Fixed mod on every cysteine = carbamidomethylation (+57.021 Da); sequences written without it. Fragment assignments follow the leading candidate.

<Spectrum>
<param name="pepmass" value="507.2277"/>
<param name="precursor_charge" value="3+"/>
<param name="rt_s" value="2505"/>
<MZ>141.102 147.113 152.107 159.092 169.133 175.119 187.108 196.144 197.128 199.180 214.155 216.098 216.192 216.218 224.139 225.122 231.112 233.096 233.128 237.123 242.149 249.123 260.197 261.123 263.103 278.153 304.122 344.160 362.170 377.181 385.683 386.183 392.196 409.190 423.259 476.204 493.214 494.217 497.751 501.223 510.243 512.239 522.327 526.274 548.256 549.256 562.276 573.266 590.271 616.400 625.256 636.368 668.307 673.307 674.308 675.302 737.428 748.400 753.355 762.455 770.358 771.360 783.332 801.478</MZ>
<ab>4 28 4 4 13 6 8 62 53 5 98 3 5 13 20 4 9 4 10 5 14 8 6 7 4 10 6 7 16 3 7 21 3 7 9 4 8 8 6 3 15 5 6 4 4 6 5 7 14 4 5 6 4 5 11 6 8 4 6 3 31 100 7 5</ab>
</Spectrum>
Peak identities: {"147.113": "y1+ +K", "278.153": "y2+ +M", "392.196": "y3+ +N", "261.123": "y4++ +E", "668.307": "y5+ +F", "783.332": "y6+ +D", "501.223": "y8++ +AF", "590.271": "b6+", "526.274": "b6-CH4SO+", "562.276": "a6+"}
Leading candidate: RM[Oxidation]AGSAFDFENMK (0.90)
Modified residues: oxidation on M2 | Formula: C64H98N18O21S2 | Calculated monoisotopic mass: 1518.6595 Da | Cleavages seen: 8 of 12 | Source protein: Rab GDP dissociation inhibitor alpha (GDI1, P21856) | Position in protein: 423-435 | Measured neutral mass: 1518.661 Da | Residues the ladder does not order: R1-S5

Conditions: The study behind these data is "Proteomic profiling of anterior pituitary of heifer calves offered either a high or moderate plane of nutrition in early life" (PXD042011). Source species: Bos taurus. Experimental condition: material: anterior pituitary; treatment: high plane of nutrition; time: 21 weeks of age. The peptides result from digestion with trypsin. The spectra come from Q Exactive HF, and fragmentation was by HCD.